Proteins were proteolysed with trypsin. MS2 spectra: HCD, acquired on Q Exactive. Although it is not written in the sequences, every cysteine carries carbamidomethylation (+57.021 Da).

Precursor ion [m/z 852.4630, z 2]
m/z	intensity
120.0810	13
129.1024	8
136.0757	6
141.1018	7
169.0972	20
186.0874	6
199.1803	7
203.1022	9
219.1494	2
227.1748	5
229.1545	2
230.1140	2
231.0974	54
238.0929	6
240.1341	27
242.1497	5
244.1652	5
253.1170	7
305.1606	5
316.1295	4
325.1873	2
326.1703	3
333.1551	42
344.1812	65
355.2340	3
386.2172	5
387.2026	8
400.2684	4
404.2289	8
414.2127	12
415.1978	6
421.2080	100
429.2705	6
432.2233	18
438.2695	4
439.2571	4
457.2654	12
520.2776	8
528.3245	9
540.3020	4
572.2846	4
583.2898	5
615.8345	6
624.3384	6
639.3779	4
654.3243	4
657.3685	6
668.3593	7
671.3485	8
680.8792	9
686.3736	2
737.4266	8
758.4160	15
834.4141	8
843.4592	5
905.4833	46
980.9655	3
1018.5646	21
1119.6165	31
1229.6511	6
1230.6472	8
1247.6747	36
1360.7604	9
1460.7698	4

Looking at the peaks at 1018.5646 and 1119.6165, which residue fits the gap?
The gap is 101.0519, which matches threonine (T), residue mass 101.0477.

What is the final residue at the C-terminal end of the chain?
K, lysine.

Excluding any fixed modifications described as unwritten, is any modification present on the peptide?
No.

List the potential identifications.
TELIQTIFTEQRPK
Conf.: fairly confident

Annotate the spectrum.
Imm-F = 120.08, y1-H2O = 129.10, int LI-CO = 199.18, a2 = 203.10, int LI = 227.17, int QT = 230.11, b2 = 231.10, int IQ = 242.15, y2 = 244.17, b3-H2O = 326.17, b3 = 344.18, int LIQ = 355.23, y3 = 400.27, int EQR = 414.21, a4 = 429.27, b4-H2O = 439.26, b4 = 457.27, y4 = 528.32, y10²⁺ = 624.34, y5 = 657.37, b6-H2O = 668.36, y11²⁺ = 680.88, b6 = 686.37, y12²⁺ = 737.43, y6 = 758.42, precursor-H2O²⁺ = 843.46, y7 = 905.48, y8 = 1018.56, y9 = 1119.62, y10-H2O = 1229.65, y10-NH3 = 1230.65, y10 = 1247.67, y11 = 1360.76, b12 = 1460.77

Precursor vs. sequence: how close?
The calculated m/z equals 852.4700; accordingly, the error equals -8.2 ppm.

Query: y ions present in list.
y2, y3, y4, y5, y6, y7, y8, y9, y10, y11 and y12.

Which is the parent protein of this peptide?
Vitellogenin (NEMVEDRAFT_v1g205229, A7S177), residues 426 to 439.